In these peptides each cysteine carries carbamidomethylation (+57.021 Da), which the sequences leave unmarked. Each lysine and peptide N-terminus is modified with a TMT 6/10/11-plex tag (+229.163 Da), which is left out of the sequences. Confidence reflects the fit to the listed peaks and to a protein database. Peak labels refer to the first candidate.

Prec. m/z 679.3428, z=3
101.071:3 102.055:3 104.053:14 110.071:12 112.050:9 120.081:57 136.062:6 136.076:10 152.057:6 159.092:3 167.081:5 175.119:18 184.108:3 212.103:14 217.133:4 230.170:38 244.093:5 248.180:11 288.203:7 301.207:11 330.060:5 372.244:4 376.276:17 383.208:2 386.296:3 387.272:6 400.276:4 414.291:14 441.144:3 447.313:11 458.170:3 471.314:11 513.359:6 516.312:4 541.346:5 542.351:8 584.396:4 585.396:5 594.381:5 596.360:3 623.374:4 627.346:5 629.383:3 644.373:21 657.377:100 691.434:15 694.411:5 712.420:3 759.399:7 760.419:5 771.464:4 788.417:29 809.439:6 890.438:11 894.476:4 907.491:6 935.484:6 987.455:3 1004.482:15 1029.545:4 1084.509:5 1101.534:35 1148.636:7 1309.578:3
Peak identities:
175.119,y1
288.203,y2
387.272,y3
516.312,y4
644.373,y5
759.399,y6
890.438,y7
1004.482,y8
1101.534,y9
301.207,b1
414.291,b2
542.351,b3
657.377,b4
788.417,b5
935.484,b6
627.346,y5-NH3
987.455,y8-NH3
1084.509,y9-NH3
386.296,a2
629.383,a4
760.419,a5
907.491,a6
184.108,internal PN-CO
212.103,internal PN
244.093,internal QD
458.170,internal PNMD
101.071,imm Q
102.055,imm E
104.053,imm M
120.081,imm F
230.170,cleaved tag
Interpretation: AIQDMFPNMDQEVIR, probability 0.99
Mods: only the fixed ones; Molecular formula: C85[13C]4H143N22[15N]O27S2; Mass error: -0.2 ppm; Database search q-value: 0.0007; Source protein: Toll-interacting protein (TOLLIP, Q9H0E2); Organism: Homo sapiens

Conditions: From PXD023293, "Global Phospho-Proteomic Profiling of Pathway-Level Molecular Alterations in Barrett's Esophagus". Derived from Homo sapiens. Sample details: material: esophageal biopsy; multiplexed: Barrett's esophagus, paired adjacent normal and non-Barrett's control biopsies. Digested with trypsin. The instrument in this experiment was Q Exactive HF-X. These are deconvoluted peaks, so an ion of higher charge, the precursor included, can appear at its 1+ m/z.